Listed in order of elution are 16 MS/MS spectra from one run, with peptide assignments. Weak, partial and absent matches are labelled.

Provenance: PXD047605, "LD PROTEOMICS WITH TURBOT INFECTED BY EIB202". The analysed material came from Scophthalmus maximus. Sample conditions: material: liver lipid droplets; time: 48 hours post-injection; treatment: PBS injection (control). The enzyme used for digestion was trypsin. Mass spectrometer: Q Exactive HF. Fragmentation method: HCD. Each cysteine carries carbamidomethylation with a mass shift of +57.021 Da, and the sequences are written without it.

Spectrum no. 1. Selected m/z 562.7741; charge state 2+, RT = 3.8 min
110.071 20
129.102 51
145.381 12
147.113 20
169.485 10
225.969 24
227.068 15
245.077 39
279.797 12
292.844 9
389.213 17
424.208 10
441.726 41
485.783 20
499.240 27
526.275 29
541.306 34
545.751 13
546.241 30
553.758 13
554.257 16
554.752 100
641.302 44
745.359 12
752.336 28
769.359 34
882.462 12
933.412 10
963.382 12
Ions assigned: none made
Putative IDs: unassigned

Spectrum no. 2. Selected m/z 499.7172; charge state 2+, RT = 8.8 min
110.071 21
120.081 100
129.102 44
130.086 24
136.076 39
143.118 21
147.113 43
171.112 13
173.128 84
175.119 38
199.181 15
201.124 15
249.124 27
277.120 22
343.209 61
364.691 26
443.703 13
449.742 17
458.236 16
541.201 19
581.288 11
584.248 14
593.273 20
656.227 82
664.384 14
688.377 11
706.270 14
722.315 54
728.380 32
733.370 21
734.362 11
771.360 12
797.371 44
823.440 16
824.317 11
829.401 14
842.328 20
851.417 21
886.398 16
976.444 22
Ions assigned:
immonium F 120.081
y1 175.119
a2 249.124
b2 277.120
y5 593.273
y6 722.315
b7 824.317
Putative IDs:
1. FEEAMSER (tentative, 45%)

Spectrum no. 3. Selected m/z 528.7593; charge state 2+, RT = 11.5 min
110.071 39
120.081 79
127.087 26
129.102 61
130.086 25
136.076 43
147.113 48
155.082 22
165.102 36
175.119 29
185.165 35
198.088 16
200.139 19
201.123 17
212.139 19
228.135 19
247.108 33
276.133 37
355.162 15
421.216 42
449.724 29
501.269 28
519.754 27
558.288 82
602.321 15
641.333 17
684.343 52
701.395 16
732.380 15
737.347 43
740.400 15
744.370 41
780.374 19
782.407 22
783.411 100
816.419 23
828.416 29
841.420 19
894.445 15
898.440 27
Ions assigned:
y1-H2O 129.102
y1-NH3 130.086
y1 147.113
b3-H2O 198.088
int(PEQ) 355.162
y7²⁺ 421.216
y8²⁺ 449.724
y4 501.269
p-H2O²⁺ 519.754
y5 558.288
y6 744.370
y7 841.420
y8 898.440
Putative IDs:
1. GTGPWGPEQK (firm, 98%)
PTMs: none; Intensity explained: 36%; Residues the ladder does not order: G1-T2, P7-Q9

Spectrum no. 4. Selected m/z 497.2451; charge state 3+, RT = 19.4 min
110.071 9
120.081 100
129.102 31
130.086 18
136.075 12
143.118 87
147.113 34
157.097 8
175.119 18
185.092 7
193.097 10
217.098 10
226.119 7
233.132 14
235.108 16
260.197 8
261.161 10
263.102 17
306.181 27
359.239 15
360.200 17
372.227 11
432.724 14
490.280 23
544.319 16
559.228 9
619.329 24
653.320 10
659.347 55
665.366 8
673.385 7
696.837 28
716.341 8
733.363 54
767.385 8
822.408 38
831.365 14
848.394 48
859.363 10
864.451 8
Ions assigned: none made
Putative IDs: no peptide assigned

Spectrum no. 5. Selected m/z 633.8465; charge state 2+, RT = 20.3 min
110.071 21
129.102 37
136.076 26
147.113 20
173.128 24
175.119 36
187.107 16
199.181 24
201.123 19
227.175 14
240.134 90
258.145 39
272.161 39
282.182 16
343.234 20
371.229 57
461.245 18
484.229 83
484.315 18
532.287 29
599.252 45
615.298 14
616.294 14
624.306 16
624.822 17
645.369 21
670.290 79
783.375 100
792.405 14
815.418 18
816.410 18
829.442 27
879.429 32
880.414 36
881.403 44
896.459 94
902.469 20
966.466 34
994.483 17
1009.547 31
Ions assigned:
y1 175.119
b2-H2O 240.134
b2 258.145
a3 343.234
b3 371.229
b4 484.315
y6 783.375
y7-NH3 879.429
y7 896.459
y8 1009.547
Putative IDs:
1. KELLTLCFSR (fair, 70%)

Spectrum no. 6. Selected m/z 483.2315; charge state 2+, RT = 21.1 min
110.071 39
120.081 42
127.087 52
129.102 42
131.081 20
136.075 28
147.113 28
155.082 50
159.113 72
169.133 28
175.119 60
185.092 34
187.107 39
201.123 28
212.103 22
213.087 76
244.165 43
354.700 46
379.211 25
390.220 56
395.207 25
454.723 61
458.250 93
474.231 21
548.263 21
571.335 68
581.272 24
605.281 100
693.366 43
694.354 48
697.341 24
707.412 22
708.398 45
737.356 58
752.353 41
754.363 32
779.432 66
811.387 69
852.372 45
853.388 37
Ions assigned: none made
Putative IDs: no peptide assigned

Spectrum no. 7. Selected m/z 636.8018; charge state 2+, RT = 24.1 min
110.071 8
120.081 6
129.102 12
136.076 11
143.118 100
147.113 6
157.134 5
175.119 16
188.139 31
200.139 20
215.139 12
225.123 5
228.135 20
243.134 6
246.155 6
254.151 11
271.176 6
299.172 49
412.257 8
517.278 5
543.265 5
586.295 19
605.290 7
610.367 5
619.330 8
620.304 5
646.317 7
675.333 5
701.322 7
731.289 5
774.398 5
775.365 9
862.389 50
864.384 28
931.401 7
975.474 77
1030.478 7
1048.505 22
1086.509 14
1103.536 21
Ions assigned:
y1-H2O 129.102
immonium Y 136.076
y1 147.113
a2 215.139
b2-H2O 225.123
b2 243.134
y5 731.289
y7 931.401
y8 1030.478
Putative IDs:
1. EIVSIYCM(ox)NK (fair, 75%)

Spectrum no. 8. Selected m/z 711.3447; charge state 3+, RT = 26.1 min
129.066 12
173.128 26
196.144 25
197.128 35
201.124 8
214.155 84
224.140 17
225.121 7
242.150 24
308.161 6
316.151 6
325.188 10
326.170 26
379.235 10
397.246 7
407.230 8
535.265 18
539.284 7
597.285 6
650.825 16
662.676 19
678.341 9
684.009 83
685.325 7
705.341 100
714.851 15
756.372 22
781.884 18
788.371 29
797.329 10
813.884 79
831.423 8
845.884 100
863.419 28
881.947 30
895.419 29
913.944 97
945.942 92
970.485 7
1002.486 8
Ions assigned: none made
Putative IDs: not identified

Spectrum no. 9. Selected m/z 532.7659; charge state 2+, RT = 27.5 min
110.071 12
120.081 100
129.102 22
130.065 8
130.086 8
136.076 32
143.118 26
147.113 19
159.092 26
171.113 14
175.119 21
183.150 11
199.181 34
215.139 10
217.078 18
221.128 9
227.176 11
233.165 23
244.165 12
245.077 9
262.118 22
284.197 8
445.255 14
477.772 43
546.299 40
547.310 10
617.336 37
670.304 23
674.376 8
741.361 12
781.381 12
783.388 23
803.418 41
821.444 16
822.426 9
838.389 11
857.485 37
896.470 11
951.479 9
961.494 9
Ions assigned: none made
Putative IDs: not identified

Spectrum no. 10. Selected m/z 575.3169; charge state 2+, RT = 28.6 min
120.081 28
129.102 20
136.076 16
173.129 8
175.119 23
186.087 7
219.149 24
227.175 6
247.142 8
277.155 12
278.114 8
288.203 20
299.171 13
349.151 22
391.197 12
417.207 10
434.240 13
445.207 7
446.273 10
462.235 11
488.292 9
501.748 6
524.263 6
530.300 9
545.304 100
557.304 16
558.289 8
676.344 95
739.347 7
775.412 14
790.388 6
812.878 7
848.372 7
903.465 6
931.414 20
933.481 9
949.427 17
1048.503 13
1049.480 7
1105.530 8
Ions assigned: none made
Putative IDs: no peptide assigned

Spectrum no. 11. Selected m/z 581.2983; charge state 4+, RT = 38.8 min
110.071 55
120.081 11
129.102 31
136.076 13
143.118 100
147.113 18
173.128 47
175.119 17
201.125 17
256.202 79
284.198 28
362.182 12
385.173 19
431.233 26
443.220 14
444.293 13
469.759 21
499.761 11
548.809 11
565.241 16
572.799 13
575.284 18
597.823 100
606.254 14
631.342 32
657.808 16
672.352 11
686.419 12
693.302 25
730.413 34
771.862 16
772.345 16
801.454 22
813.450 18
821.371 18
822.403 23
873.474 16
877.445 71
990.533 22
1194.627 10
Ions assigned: none made
Putative IDs: no peptide assigned

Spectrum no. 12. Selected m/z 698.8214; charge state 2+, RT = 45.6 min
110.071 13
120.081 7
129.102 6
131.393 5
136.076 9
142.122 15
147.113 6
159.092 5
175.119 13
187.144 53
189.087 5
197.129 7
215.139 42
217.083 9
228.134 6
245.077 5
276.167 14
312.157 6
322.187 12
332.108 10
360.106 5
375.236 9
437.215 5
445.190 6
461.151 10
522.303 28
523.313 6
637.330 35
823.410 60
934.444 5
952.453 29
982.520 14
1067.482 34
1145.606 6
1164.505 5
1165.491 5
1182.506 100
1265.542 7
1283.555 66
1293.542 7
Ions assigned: none made
Putative IDs: unknown

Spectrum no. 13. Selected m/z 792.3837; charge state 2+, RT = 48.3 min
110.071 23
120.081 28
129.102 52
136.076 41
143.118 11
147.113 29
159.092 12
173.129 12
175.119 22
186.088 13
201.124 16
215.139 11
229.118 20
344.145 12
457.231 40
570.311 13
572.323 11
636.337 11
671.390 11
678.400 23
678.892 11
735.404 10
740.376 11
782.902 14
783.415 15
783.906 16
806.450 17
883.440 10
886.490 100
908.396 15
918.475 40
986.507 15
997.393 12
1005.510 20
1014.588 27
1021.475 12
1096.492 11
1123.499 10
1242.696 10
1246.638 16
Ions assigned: none made
Putative IDs: none found
Some peaks fit a peptide that may have been co-isolated: LDIDLKPVTLEAEK [z=2] - y1 147.113, b2 229.118, b4 457.231, b5 570.311, y8 886.490, y9 1014.588, y11 1242.696

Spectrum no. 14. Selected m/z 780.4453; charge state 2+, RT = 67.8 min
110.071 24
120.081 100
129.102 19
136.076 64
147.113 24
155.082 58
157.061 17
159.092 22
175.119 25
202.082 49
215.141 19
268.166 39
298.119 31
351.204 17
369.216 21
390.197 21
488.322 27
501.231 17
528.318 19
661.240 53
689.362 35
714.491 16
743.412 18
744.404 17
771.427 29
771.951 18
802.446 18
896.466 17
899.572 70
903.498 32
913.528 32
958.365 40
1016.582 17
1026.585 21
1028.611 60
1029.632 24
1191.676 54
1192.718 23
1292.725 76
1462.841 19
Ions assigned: none made
Putative IDs: not identified
Some peaks fit a peptide that may have been co-isolated: ELQHFLQDGQELTLWINEK [z=3] - y1 147.113, y3 390.197, y5 689.362, y6 802.446, b7 896.466, y7 903.498, y8 1016.582

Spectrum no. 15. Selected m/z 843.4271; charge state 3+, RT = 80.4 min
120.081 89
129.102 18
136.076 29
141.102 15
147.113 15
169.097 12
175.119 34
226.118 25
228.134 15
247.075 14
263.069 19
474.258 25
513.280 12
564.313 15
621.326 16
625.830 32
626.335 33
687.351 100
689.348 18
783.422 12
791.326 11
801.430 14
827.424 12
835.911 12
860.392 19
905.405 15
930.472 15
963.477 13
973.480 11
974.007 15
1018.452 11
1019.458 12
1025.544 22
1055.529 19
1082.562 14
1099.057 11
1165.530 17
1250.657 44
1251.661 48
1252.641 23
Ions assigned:
immonium F 120.081
y1-H2O 129.102
int(PA-CO) 141.102
y1 147.113
int(PA) 169.097
int(PQ) 226.118
int(LN) 228.134
y9²⁺ 513.280
int(PAGPQL) 564.313
y12²⁺ 625.830
y12²⁺+i 626.335
y6 687.351
y7-NH3 783.422
b6 791.326
b8 1018.452
b8+i 1019.458
y9 1025.544
y10 1082.562
b9 1165.530
y12 1250.657
y12+i 1251.661
Putative IDs:
1. IWCEAMLNFLPAGPQLPPMQSK (good, 90%)
PTMs: only the fixed ones; Intensity explained: 63%; Residues the ladder does not order: I1-M6, L7-N8, P11-A12, P14-L16, P17-S21

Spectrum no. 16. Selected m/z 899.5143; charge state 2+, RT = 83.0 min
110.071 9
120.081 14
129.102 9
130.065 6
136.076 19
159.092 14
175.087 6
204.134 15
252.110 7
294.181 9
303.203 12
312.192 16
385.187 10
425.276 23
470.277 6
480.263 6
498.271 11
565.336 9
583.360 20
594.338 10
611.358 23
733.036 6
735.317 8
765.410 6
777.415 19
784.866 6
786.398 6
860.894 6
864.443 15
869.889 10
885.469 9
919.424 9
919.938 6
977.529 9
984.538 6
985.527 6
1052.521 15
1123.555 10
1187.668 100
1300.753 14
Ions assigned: none made
Putative IDs: unknown